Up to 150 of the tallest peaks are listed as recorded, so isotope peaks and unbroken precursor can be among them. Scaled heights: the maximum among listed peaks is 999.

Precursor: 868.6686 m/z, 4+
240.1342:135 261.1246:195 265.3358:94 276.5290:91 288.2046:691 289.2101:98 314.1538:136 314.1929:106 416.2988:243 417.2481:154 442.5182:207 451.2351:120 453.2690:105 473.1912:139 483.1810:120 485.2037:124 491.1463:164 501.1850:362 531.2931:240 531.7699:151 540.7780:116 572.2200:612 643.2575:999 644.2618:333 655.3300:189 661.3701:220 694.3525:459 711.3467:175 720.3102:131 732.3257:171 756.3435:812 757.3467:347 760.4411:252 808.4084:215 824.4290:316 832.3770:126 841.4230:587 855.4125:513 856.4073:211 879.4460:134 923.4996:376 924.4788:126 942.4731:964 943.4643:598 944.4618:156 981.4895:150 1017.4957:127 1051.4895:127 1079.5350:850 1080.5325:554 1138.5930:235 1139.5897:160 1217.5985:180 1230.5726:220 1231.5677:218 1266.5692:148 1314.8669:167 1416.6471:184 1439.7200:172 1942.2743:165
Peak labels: 288.2046 y2, 417.2481 y3, 531.2931 y4, 694.3525 y5, 841.4230 y6, 942.4731 y7, 1079.5350 y8, 1416.6471 y22^2, 261.1246 b2, 289.2101 y2 iso1, 1080.5325 y8 iso1
Assignment: YPIEHGVVTNWDDM[+15.9949]EKIWYHTFYNELR
Posterior probability: 0.90
Modifications: oxidation on M14 | Elemental formula: C161H223N39O46S | Monoisotopic mass: 3470.6030 Da | Bond coverage: 9 of 26 | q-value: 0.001 | Protein: Beta-actin-like protein 2 (ACTBL2, Q562R1) | Location: 70-96 | Precursor neutral mass: 3470.645 Da | Order taken from the database: Y1-P2, I3-H5, G6-Y19, L26-R27

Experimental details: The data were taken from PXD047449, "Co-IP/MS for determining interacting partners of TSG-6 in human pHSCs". The sample is from Homo sapiens. Recorded for this sample: material: primary hepatic stellate cells; treatment: recombinant His-tagged TSG-6; time: 2 h; extract: anti-His tag co-immunoprecipitation. enzyme=trypsin. The measurements used Orbitrap Fusion as the mass spectrometer and HCD for fragmentation.